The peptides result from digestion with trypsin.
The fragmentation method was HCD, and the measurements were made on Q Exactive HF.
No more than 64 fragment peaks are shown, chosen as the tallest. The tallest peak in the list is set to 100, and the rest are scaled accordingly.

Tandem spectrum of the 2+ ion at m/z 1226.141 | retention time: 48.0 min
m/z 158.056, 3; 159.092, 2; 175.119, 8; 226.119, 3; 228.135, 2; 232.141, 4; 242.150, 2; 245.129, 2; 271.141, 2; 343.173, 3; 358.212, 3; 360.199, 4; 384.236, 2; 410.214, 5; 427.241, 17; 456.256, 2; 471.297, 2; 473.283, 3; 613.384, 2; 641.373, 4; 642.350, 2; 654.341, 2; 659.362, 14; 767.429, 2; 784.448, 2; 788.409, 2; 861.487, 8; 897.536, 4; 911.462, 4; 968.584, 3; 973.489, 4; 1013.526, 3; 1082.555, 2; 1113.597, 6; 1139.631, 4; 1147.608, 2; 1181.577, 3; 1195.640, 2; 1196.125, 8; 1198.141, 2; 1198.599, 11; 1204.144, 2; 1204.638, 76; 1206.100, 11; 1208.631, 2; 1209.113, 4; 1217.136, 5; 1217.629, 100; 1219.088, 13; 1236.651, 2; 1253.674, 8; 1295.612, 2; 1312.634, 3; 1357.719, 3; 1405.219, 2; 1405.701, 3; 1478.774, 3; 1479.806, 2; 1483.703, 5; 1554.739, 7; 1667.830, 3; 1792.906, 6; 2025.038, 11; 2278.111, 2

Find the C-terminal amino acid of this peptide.
Arginine (R)

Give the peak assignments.
mz,ion
175.119,y1
232.141,y2
360.199,y3
473.283,y4
659.362,y5
788.409,y6
973.489,y8
1198.599,y10
1312.634,y11
1483.703,y13
1554.739,y14
1667.830,y15
2025.038,y18
1147.608,y20^2
158.056,b1
271.141,b2
427.241,b3
784.448,b6
897.536,b7
1139.631,b10
1253.674,b11
1478.774,b13
1792.906,b16
343.173,y3-NH3
456.256,y4-NH3
1181.577,y10-NH3
1295.612,y11-NH3
1082.555,y19-NH3^2
410.214,b3-NH3
654.341,b5-NH3
767.429,b6-NH3
1236.651,b11-NH3
1217.136,prec-H2O^2
1217.629,prec-NH3^2
226.119,int. PQ
242.150,int. LQ
245.129,int. PF
358.212,int. PFL
471.297,int. PFLI
159.092,imm. W

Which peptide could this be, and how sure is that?
[+43.0058]-NLRPFLIAGNNPQGQEWLQGR
Confidence in the match: probable

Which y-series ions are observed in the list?
y1, y2, y3, y4, y5, y6, y8, y10, y11, y13, y14, y15, y18 and y20.

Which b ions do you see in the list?
b1, b2, b3, b6, b7, b10, b11, b13 and b16.

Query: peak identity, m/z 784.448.
For m/z 784.448, the assignment is b6: the first 6 residues (NLRPFL), charge 1+.

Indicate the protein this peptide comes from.
12S seed storage protein CRB (CRB, P15456), residues 180 to 200.